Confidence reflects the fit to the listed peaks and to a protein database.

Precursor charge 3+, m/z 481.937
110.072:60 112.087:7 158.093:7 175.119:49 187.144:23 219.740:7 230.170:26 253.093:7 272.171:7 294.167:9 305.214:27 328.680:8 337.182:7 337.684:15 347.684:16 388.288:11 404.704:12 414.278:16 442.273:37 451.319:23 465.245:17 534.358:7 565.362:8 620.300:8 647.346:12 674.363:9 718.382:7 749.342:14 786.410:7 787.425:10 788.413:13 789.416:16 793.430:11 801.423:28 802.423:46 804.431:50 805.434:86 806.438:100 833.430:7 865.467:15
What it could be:
* [TMTpro]-HHDNANK[TMTpro]	0.99
PTMs: a TMTpro tag on the N-terminus and a TMTpro tag on K7
Bonds covered: 6 of 6
Precursor neutral mass: 1442.789 Da
Order not fixed by the main ion series: none
Annotated peaks:
immonium H 110.072
tag ion 305.214
b3^2 347.684
b4^2 404.704
a1 414.278
b1 442.273
y1 451.319
y2 565.362
y5 865.467

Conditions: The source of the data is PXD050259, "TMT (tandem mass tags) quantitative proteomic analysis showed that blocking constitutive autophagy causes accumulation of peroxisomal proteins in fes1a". The sample was obtained from Arabidopsis thaliana. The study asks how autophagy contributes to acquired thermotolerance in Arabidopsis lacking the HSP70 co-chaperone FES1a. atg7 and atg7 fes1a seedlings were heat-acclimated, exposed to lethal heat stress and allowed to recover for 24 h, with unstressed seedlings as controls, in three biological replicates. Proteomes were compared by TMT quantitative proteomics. Conditions of this sample: material: seedlings; medium: MS solid medium. Digestion of the proteins employed trypsin. Instrument used: Q Exactive HF. Fragmentation used: HCD.